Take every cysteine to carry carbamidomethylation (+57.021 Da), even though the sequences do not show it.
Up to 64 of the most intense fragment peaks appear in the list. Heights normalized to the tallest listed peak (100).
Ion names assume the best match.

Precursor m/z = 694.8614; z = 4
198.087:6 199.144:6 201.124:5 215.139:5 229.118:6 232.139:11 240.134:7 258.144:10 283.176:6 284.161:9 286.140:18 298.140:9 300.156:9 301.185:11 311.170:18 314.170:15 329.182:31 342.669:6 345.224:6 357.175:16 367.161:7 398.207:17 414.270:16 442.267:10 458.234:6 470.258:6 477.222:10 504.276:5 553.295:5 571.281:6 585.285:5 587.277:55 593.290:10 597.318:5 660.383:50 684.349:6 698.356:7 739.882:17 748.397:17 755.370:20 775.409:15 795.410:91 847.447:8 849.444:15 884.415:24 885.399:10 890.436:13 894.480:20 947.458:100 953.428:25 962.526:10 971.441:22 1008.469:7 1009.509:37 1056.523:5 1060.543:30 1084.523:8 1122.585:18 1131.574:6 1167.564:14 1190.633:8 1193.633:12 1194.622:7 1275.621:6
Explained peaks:
m/z 504.28: y4
m/z 698.36: y6 +GH
m/z 795.41: y7 +P
m/z 398.21: y7^2+
m/z 894.48: y8 +V
m/z 1009.51: y9 +D
m/z 1122.59: y10 +I
m/z 1193.63: y11 +A
m/z 597.32: y11^2+
m/z 739.88: y14^2+ +GDL
m/z 458.23: b4
m/z 587.28: b5 +E
m/z 342.67: b6^2+ +P
m/z 755.37: b7 +A
m/z 884.42: b8 +E
m/z 971.44: b9 +S
m/z 1084.52: b10 +L
m/z 593.29: b11^2+ +T
m/z 953.43: b9-H2O
m/z 477.22: b9-H2O^2+
m/z 1167.56: b11-H2O
m/z 1056.52: a10
m/z 201.12: int(SL)
m/z 215.14: int(LT)
m/z 229.12: int(DL)
m/z 286.14: int(IGD)
m/z 298.14: int(AEP)
m/z 300.16: int(DLA)
m/z 357.18: int(GDLA)
Best match: RTEAEPAESLTIGDLAIDVPGHEVTR, very strong, 99%
Formula: C118H194N34O43
Monoisotopic mass: 2775.4039 Da
Mass error: +4.5 ppm
Intensity explained: 50%
Source protein: DNA-binding response regulator MtrA (RAM_41070, A0A9R0P5H1)
Species: Amycolatopsis mediterranei
Residues whose order the peaks leave open: R1-A4, G13-L15, G21-H22, E23-R26
Likely interfering peptide: IGSAIGDDPFALGR, charge 2, m/z 694.86; its peaks: y2 232.14, b3 258.14, b4 329.18, y3 345.22, b5 442.27, y6 660.38, y7 775.41, y8 890.44, y9 947.46, y10 1060.54, y11 1131.57

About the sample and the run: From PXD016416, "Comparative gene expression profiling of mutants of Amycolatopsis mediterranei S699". Source species: Amycolatopsis mediterranei S699. Experimental condition: material: cells. The digest was prepared with trypsin. For these measurements the instrument was Q Exactive.